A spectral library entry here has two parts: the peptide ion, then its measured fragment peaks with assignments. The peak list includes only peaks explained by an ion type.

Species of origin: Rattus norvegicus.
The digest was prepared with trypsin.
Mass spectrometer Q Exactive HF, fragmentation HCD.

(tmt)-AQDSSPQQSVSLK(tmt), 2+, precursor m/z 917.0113
101.072 ... 9 = imm(Q)
230.170 ... 59 = intact tag
301.209 ... 35 = b1
376.276 ... 57 = y1
429.267 ... 21 = b2
489.362 ... 33 = y2
544.294 ... 100 = b3
576.392 ... 56 = y3
631.333 ... 24 = b4
675.462 ... 17 = y4
690.368 ... 16 = a5
718.357 ... 66 = b5
762.499 ... 16 = y5
890.551 ... 11 = y6
907.993 ... 27 = parent-H2O 2+
908.502 ... 51 = parent-NH3 2+
943.471 ... 15 = b7
1115.659 ... 56 = y8
1202.705 ... 11 = y9
1257.621 ... 15 = b10
1289.728 ... 51 = y10
ID confidence: secure, 99%

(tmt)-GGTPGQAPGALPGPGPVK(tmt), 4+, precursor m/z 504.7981
101.071 ... 13 = imm(Q)
226.119 ... 45 = int APG
230.170 ... 47 = intact tag
283.141 ... 22 = int PGQ
286.702 ... 24 = y3 2+
309.156 ... 12 = int PGPG
339.204 ... 14 = int PGAL
363.740 ... 22 = y5 2+
376.276 ... 100 = y1
392.250 ... 8 = y6 2+
417.268 ... 9 = a3
418.996 ... 16 = y16 4+
427.252 ... 8 = b3-H2O
440.778 ... 30 = y7 2+
445.262 ... 67 = b3
475.345 ... 18 = y2
493.280 ... 14 = int PGALPG
572.399 ... 34 = y3
599.337 ... 23 = b5
609.879 ... 7 = y11 2+
629.424 ... 23 = y4
699.400 ... 10 = a6
726.478 ... 12 = y5
727.390 ... 32 = b6
770.436 ... 7 = a7
783.495 ... 10 = y6
798.432 ... 26 = b7
880.549 ... 33 = y7
ID confidence: secure, 99%

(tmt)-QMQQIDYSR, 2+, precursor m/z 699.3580
101.071 ... 6 = imm(Q)
112.087 ... 16 = imm(R-NH3)
136.076 ... 19 = imm(Y)
158.092 ... 16 = y1-NH3
175.119 ... 83 = y1
230.171 ... 98 = intact tag
245.125 ... 13 = y2-NH3
262.153 ... 6 = y2
330.233 ... 12 = a1
358.228 ... 37 = b1
425.215 ... 100 = y3
489.267 ... 19 = b2
617.329 ... 18 = b3
690.357 ... 21 = parent-H2O 2+
745.385 ... 26 = b4
858.470 ... 15 = b5
956.470 ... 6 = b6-NH3
973.498 ... 81 = b6
1040.480 ... 19 = y8
1223.593 ... 14 = b8
ID confidence: secure, 99%